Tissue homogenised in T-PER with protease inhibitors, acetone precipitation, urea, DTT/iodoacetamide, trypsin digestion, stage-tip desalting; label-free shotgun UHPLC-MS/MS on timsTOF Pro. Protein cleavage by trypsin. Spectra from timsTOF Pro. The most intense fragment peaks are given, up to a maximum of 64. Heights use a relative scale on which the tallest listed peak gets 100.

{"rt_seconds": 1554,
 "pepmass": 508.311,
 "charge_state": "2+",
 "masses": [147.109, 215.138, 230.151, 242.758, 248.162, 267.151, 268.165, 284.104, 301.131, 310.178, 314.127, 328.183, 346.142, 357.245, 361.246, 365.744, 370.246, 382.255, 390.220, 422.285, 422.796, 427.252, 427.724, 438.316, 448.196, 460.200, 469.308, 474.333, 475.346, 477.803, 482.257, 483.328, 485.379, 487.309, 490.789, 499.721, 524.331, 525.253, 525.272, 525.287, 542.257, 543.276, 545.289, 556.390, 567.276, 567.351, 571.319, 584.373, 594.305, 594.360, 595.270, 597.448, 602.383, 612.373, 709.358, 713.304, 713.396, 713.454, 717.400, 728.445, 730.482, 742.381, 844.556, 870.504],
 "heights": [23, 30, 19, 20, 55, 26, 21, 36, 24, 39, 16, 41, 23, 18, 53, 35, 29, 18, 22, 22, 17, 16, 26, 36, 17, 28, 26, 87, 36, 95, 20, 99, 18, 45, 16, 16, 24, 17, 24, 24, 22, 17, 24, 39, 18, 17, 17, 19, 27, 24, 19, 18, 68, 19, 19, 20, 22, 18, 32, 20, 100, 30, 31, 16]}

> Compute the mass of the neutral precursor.
First m/z − 1.00728, then × 2: 1014.607 Da.

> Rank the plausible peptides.
(+43.01)-ELKQLITK, probability 85%

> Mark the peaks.
m/z 730.482: y6
m/z 483.328: internal-LKQL
m/z 474.333: y4
m/z 602.383: y5
m/z 248.162: y2
m/z 361.246: y3
m/z 365.744: y6++
m/z 370.246: internal-LKQ
m/z 525.272: b4-NH3
m/z 422.285: y7++
m/z 230.151: y2-H2O
m/z 584.373: y5-H2O
m/z 713.454: y6-NH3